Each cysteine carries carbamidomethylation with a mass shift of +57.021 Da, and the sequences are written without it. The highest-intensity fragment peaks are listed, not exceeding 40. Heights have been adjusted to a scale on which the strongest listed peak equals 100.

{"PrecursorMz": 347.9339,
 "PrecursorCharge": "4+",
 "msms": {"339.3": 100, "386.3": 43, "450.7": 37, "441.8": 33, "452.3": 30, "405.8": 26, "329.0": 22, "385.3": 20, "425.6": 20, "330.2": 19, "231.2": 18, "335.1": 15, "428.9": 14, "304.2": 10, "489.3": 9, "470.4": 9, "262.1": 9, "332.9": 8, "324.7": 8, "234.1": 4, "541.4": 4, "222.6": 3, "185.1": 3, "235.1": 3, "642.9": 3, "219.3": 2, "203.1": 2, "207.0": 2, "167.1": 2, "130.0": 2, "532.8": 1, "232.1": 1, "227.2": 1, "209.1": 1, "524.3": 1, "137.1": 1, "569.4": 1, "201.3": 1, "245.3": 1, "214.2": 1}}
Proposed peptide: NFNIEDHIDK[Label:13C(6)15N(2)]K[Label:13C(6)15N(2)], confident
PTMs: a heavy SILAC label on K10 and a heavy SILAC label on K11 | Calculated mass: 1387.7067 Da | Share of listed intensity explained: 36% | Backbone bonds with an ion: 5 of 10 | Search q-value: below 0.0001
Fragment assignments:
y5^2	329.0
y6^2	386.3
y7^2	450.7
y10^3	425.6
b2	262.1
b4	489.3
y7-H2O^2	441.8
a2	234.1

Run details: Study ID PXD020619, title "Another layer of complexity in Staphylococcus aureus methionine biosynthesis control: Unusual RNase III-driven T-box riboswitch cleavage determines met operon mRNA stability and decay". Sample: Staphylococcus aureus subsp. aureus str. Newman. Protease used: trypsin. MS2 resolution: low (0.5 m/z tolerance).